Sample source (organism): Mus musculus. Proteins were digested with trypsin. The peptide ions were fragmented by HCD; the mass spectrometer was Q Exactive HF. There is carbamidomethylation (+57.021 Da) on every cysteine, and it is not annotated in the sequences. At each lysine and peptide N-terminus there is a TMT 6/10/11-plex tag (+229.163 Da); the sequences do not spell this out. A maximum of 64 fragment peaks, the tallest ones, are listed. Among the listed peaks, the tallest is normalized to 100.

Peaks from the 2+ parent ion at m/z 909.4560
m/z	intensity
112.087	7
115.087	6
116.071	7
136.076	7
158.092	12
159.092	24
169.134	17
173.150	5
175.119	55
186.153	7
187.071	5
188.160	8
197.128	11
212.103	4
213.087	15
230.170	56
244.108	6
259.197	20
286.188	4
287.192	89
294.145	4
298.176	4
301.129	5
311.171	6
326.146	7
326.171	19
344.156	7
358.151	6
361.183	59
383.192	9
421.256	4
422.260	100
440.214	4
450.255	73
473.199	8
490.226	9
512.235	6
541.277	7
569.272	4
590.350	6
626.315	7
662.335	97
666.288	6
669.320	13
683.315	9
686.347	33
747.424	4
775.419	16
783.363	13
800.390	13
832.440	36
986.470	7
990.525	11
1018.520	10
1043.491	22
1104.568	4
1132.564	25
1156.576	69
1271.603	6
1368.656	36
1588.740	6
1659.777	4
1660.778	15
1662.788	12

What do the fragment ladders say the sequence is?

Precursor at m/z 909.4560 and 2+, hence neutral mass 1816.897 Da.

y ladder, read from the C-terminal end, beginning with water plus a proton (19.018):
y1 175.119: +156.101 = R
y? 361.183: +186.064 = a gap (could be W, or A + D, or E + G, in either order)
y? 490.226: +129.043 = E
y? 686.347: +196.121 = a gap (could be P + V, in either order)
y? 800.390: +114.043 = N
y? 986.470: +186.080 = W
y? 1043.491: +57.021 = G
y? 1156.576: +113.085 = L/I
y? 1271.603: +115.027 = D
y? 1368.656: +97.053 = P
Delta mass, final y ion to intact peptide (MH+): 449.25 = a gap (could be G + Y, after taking off the terminal +229.16, in either order)

b ions read from the N-terminal end; the starting point is a proton (1.007):
b1 287.192: +286.185 = G with the terminal +229.16
b2 450.255: +163.063 = Y
b4 662.335: +212.080 = a gap (could be D + P, in either order)
b5 775.419: +113.084 = L/I
b6 832.440: +57.021 = G
b7 1018.520: +186.080 = W
b8 1132.564: +114.044 = N

These steps get as far as GYPDLGWN<gap 196.121>E<gap 186.064>R, leaving the gaps open. L is written for L/I.

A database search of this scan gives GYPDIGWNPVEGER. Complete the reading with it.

196.121 = PV (calculated 196.121)
186.064 = GE (calculated 186.064)
Calculated mass 1816.895 Da; observed 1816.897 Da.

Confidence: 99%
Interpreted peaks: 422.26 (a2), 662.34 (b4), 287.19 (b1), 450.26 (b2), 1156.58 (y10), 361.18 (y3), 230.17 (tag ion), 175.12 (y1), 832.44 (b6), 1368.66 (y12), 686.35 (y6), 1132.56 (b8), 159.09 (immonium W), 1043.49 (y9), 259.20 (a1), 326.17 (int. PDI), 169.13 (int. PV-CO), 775.42 (b5), 213.09 (int. PD), 800.39 (y7), 783.36 (y7-NH3), 669.32 (y6-NH3), 158.09 (y1-NH3), 990.53 (a7), 197.13 (int. PV), 1018.52 (b7), 683.32 (int. PDIGWN), 383.19 (int. PDIG), 490.23 (y4), 473.20 (y4-NH3), 112.09 (immonium R-NH3), 136.08 (immonium Y), 344.16 (y3-NH3), 986.47 (y8), 1271.60 (y11), 358.15 (int. GWN), 512.24 (int. PVEGE), 311.17 (int. NPV), 244.11 (int. GW), 187.07 (int. EG), 301.13 (int. WN), 569.27 (int. PDIGW), 747.42 (a5), 212.10 (int. NP), 440.21 (int. NPVE), 1104.57 (a8)